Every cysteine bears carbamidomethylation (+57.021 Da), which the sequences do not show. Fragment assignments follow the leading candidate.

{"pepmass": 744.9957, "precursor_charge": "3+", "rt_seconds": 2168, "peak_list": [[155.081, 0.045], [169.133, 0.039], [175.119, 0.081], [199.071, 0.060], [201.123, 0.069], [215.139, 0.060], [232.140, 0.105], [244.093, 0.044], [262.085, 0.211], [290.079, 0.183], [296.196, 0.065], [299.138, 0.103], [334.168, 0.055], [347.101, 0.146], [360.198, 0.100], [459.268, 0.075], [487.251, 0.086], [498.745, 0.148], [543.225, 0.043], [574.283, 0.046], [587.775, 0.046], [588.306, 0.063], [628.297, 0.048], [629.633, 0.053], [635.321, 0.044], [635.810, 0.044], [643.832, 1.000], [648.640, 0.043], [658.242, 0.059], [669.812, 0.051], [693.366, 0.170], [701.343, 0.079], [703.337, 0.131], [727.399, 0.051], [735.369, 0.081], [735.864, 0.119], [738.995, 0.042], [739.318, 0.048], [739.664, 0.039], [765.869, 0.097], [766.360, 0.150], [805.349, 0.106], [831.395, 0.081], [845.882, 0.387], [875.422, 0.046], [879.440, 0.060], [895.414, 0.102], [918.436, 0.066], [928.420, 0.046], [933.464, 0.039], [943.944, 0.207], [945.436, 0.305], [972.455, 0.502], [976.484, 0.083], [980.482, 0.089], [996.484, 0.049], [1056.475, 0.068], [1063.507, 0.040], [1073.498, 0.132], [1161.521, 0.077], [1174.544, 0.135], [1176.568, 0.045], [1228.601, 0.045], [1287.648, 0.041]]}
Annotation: 643.832: y12^2; 972.455: y18^2; 845.882: y15^2; 262.085: a2; 943.944: y17^2; 290.079: b2; 693.366: y6; 347.101: b3; 895.414: y16^2; 765.869: y14^2; 976.484: y9; 175.119: y1; 701.343: y13^2; 629.633: y17^3; 739.318: precursor-NH3^3; 155.081: internal-GP; 244.093: internal-ADG; 635.321: y12-NH3^2; 543.225: b5; 648.640: y18^3; 738.995: precursor-H2O^3
Hits:
1) CEGPVCEDPGRPADGYQVAR: 99%
PTMs: only the fixed ones; Neutral mass: 2231.965 Da

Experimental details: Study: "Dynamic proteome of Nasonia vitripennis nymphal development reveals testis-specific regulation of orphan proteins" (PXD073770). The biological material was derived from Nasonia vitripennis. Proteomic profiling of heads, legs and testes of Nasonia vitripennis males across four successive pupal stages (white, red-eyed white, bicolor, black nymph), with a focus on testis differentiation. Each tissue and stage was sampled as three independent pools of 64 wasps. Protease for the digest: trypsin. The instrument in this experiment was Q Exactive HF.